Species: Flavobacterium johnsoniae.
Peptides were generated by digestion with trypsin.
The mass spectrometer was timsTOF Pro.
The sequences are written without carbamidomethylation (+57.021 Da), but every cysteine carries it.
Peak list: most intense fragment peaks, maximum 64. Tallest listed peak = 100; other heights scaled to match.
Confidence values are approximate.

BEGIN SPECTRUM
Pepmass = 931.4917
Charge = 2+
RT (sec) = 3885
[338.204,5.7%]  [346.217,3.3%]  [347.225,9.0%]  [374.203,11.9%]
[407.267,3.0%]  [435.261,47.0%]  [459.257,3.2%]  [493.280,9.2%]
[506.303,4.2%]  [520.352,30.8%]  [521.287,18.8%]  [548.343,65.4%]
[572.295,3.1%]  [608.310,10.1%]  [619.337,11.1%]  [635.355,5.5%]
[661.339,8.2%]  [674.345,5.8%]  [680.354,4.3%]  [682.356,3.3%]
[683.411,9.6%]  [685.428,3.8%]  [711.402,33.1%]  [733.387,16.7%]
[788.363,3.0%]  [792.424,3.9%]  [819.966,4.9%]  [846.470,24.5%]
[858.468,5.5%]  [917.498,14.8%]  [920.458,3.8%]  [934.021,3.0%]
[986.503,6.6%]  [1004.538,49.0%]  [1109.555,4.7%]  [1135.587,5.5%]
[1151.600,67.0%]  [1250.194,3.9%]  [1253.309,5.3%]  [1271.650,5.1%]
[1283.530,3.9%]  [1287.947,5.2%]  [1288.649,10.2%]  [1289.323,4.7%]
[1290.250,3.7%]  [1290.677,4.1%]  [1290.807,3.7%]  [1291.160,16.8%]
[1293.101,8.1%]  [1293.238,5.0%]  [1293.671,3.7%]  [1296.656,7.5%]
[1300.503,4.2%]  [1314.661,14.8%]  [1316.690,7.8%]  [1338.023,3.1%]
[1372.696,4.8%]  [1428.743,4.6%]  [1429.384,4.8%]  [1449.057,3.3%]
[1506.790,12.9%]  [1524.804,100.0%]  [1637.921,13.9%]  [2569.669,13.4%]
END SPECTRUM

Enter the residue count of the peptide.
It has 17 residues.

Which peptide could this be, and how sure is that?
(pyro)-QILPLYFSALNNASISK 90%

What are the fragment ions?
338.204  b3
347.225  y3
374.203  int PLY
435.261  b4
459.257  y9++
548.343  b5
619.337  y6
683.411  a6
711.402  b6
733.387  y7
846.470  y8
858.468  b7
917.498  y9
1004.538  y10
1151.600  y11
1296.656  y12-H2O
1314.661  y12
1428.743  b13
1506.790  y14-H2O
1524.804  y14
1637.921  y15

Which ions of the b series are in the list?
b3, b4, b5, b6, b7 and b13.

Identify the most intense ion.
m/z 1524.804 corresponds to y14, i.e. the last 14 residues (PLYFSALNNASISK), charge 1+.

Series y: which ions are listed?
y3, y6, y7, y8, y9, y10, y11, y12, y14 and y15.

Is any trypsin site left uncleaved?
Zero.